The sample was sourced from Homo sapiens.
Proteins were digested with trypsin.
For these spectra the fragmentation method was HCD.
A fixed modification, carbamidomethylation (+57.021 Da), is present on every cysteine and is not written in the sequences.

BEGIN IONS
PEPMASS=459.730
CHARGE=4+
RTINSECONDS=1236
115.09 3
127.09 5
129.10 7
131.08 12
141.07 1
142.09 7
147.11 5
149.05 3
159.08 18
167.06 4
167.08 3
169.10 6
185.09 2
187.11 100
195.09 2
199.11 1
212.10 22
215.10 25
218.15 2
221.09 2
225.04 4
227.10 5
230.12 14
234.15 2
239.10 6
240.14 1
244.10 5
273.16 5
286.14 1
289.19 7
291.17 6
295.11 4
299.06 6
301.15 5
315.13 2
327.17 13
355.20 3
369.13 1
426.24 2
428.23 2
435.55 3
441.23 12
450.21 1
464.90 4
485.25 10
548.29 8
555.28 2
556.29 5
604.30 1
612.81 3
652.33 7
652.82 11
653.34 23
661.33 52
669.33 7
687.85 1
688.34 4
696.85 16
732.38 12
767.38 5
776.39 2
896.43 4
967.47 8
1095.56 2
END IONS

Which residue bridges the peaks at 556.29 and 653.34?
They sit 97.05 apart, and that matches proline (P) (residue mass 97.05).

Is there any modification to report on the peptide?
The answer is no.

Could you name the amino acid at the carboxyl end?
Lysine (K)

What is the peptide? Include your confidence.
DVASAAPEKAENPAGHGSK
Match confidence: 0.99
Alternatives: none in contention

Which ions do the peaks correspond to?
187.11 = a2 | 661.33 = y13++ | 215.10 = b2 | 653.34 = y7 | 212.10 = int(NP) | 159.08 = int(AS) | 696.85 = y14++ | 230.12 = int(ASA) | 327.17 = y7++ | 732.38 = y15++ | 441.23 = y13+++ | 131.08 = int(AS-CO) | 652.82 = y13-NH3++ | 485.25 = y5 | 548.29 = y11++ | 967.47 = y10 | 129.10 = y1-H2O | 652.33 = y13-H2O++ | 669.33 = int(PEKAEN) | 169.10 = int(AP) | 291.17 = y3 | 227.10 = int(PE) | 301.15 = int(ASAA) | 556.29 = y6 | 767.38 = y8 | 273.16 = y3-H2O | 244.10 = int(EN) | 147.11 = y1 | 464.90 = y14+++ | 688.34 = y14-NH3++ | 896.43 = y9 | 355.20 = int(PEK) | 612.81 = y12++ | 315.13 = int(AEN) | 555.28 = int(PEKAE) | 426.24 = int(APEK) | 234.15 = y2 | 428.23 = y4 | 1095.56 = y11 | 195.09 = int(GH) | 286.14 = b3 | 240.14 = int(AAP) | 141.07 = int(AS-H2O) | 199.11 = int(PE-CO) | 687.85 = y14-H2O++ | 604.30 = y12-NH3++

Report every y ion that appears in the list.
y1, y2, y3, y4, y5, y6, y7, y8, y9, y10, y11, y12, y13, y14 and y15.